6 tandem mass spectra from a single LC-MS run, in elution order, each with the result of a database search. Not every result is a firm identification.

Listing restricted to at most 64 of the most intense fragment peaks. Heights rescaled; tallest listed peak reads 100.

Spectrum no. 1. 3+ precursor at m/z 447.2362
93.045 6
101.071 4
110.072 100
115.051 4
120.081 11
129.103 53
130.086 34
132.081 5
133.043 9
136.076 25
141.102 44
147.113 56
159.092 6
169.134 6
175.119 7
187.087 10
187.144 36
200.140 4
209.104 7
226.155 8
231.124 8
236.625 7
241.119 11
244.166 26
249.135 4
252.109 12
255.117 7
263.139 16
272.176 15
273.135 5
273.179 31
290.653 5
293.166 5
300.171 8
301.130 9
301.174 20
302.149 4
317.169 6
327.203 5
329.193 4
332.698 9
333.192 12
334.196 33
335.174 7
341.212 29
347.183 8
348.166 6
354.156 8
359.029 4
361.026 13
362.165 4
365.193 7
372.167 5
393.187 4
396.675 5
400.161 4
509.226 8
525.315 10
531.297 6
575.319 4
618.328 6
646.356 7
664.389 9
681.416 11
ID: KHNLHATFM[Oxidation]PK 0.40; alternatively anything else 0.60
What each peak is: 110.072 -> imm(H), 120.081 -> imm(F), 129.103 -> y1-H2O, 130.086 -> y1-NH3, 147.113 -> y1, 226.155 -> y2-H2O, 244.166 -> y2, 249.135 -> b2-NH3, 327.203 -> y3-CH4SO, 365.193 -> internal HNL, 575.319 -> y5-CH4SO, 646.356 -> y6-CH4SO

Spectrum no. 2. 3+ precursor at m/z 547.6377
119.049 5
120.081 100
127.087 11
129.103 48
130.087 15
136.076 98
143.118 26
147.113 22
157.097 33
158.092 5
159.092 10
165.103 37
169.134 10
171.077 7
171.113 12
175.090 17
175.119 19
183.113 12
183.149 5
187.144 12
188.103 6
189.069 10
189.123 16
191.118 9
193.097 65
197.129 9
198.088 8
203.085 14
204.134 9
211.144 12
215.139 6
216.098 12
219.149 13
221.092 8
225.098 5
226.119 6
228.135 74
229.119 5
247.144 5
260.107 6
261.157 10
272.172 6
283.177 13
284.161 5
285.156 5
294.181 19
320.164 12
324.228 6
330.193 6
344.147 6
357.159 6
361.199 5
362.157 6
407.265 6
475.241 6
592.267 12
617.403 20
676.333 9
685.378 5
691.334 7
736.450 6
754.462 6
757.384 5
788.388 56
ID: GYNTIISHHPLIFK isolated at M+1 0.80; alternatively anything else 0.20
What each peak is: 120.081 -> imm(F), 129.103 -> y1-H2O, 130.087 -> y1-NH3, 136.076 -> imm(Y), 147.113 -> y1, 193.097 -> a2, 204.134 -> y3(2+), 221.092 -> b2, 294.181 -> y2, 324.228 -> internal PLI, 344.147 -> internal SHH-H2O, 362.157 -> internal SHH, 407.265 -> y3, 475.241 -> internal ISHH, 617.403 -> y5, 754.462 -> y6

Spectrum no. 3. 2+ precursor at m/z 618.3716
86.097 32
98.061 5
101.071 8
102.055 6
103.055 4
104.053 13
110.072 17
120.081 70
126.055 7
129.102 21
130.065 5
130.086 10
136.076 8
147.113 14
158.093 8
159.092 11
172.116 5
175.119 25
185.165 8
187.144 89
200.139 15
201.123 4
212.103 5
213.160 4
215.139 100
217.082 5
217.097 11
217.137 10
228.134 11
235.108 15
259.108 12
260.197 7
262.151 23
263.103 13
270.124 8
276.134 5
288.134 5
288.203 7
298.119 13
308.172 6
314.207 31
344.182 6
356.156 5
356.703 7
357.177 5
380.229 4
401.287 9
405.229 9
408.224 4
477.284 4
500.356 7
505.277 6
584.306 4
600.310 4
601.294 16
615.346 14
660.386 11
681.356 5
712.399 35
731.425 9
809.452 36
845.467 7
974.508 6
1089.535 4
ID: TIVIPPPNVTGK 0.99
Chemical formula: C57H98N14O16 | Calculated monoisotopic mass: 1234.7285 Da | Order taken from the database: T1-I2, P7-G11
What each peak is: 86.097 -> imm(L/I), 129.102 -> y1-H2O, 130.086 -> y1-NH3, 147.113 -> y1, 185.165 -> internal IV-CO, 187.144 -> a2, 201.123 -> internal VT, 212.103 -> internal PN, 213.160 -> internal IV, 215.139 -> b2, 314.207 -> b3, 356.703 -> y7(2+), 405.229 -> y8(2+), 408.224 -> internal PPNV, 505.277 -> internal PPPNV, 615.346 -> y6, 712.399 -> y7, 809.452 -> y8

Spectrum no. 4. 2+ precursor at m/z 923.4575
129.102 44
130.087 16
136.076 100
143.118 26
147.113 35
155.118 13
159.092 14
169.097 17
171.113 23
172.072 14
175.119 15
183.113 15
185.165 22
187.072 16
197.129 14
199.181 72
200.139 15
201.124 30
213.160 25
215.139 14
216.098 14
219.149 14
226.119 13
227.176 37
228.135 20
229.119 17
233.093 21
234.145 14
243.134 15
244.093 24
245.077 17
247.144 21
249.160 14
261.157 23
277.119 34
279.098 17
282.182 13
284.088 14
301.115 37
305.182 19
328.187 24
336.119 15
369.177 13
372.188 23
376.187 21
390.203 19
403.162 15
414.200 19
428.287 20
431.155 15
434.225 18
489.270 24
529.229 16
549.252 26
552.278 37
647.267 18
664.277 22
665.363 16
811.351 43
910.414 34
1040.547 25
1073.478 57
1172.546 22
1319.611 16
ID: YDGENLIVFEIYQNK isolated at M+1 0.90
Chemical formula: C85H125N19O27 | Calculated monoisotopic mass: 1843.8992 Da | Order taken from the database: Y1-D2, E4-I7, V8-E10, Y12-Q13
What each peak is: 129.102 -> y1-H2O, 130.087 -> y1-NH3, 136.076 -> imm(Y), 147.113 -> y1, 261.157 -> y2, 279.098 -> b2, 301.115 -> internal GEN, 336.119 -> b3, 372.188 -> y3-NH3, 376.187 -> internal VFE, 390.203 -> internal FEI, 414.200 -> internal GENL, 489.270 -> internal IVFE, 552.278 -> y4, 665.363 -> y5, 1040.547 -> y8
Apparently also in the isolation window: IIGNEFVYVFDDEASK/2 at m/z 923.45, with 227.176 -> b2, 234.145 -> y2, 305.182 -> y3, 434.225 -> y4, 549.252 -> y5, 664.277 -> y6, 811.351 -> y7, 910.414 -> y8, 1073.478 -> y9, 1172.546 -> y10, 1319.611 -> y11

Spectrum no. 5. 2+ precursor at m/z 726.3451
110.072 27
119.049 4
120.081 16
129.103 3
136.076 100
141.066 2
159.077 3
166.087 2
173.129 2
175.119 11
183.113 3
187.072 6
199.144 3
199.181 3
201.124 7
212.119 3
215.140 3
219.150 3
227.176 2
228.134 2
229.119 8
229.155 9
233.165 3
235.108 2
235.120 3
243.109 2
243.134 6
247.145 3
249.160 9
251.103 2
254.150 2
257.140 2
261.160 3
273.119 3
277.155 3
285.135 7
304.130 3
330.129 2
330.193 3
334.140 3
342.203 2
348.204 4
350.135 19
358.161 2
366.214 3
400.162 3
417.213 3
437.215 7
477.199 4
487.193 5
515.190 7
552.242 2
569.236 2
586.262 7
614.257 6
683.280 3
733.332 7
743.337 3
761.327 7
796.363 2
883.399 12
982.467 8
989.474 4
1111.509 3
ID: ADYIFVDDFHPL 0.70; alternatively anything else 0.30
What each peak is: 110.072 -> imm(H), 120.081 -> imm(F), 136.076 -> imm(Y), 159.077 -> a2, 187.072 -> b2, 219.150 -> internal FV-CO, 229.155 -> y2, 233.165 -> internal IF-CO, 235.120 -> internal HP, 247.145 -> internal FV, 249.160 -> internal YI-CO, 257.140 -> internal FH-CO, 261.160 -> internal IF, 277.155 -> internal YI, 285.135 -> internal FH, 330.129 -> internal VDD, 348.204 -> y3-H2O, 350.135 -> b3, 366.214 -> y3, 400.162 -> internal DFH, 477.199 -> internal FVDD, 515.190 -> internal DDFH, 743.337 -> y6, 989.474 -> y8

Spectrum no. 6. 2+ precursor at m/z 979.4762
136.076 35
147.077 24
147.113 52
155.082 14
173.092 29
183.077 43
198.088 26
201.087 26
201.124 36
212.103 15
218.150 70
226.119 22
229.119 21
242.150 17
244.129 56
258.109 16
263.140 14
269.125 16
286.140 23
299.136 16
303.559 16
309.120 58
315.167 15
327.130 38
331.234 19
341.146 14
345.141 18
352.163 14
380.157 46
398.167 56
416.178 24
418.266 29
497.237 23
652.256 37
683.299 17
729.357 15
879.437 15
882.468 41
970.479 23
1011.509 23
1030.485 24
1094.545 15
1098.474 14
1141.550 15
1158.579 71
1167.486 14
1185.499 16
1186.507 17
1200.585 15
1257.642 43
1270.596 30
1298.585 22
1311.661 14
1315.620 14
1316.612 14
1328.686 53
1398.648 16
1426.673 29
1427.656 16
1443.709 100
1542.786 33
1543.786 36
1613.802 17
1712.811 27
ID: EAGSAVDAVFESIQNSLAK + a sodium ion in place of a proton (+21.982 Da) (site open) 0.90
What each peak is: 147.113 -> y1, 173.092 -> a2, 183.077 -> b2-H2O, 201.087 -> b2, 201.124 -> y2-NH3, 218.150 -> y2, 242.150 -> internal IQ, 258.109 -> b3, 286.140 -> internal AVD, 315.167 -> internal NSL, 327.130 -> b4-H2O, 331.234 -> y3, 345.141 -> b4, 398.167 -> b5-H2O, 416.178 -> b5, 418.266 -> y4, 497.237 -> b6-H2O, 683.299 -> b8-H2O, 879.437 -> y17(2+), 970.479 -> parent-H2O(2+), 1011.509 -> y9, 1098.474 -> b11, 1141.550 -> y10-NH3, 1158.579 -> y10, 1167.486 -> b12-H2O, 1185.499 -> b12, 1186.507 -> b12 iso1, 1257.642 -> y11, 1270.596 -> a13, 1298.585 -> b13, 1311.661 -> y12-NH3, 1328.686 -> y12, 1443.709 -> y13, 1542.786 -> y14, 1543.786 -> y14 iso1, 1613.802 -> y15

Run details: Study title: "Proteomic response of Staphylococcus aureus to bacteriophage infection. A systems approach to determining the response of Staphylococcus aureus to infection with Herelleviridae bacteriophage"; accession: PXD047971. Derived from Staphylococcus aureus. Recorded for this sample: strain: SA191REV (sequence type 239); material: cells; medium: LB. Digest: trypsin. Instrument | Q Exactive HF.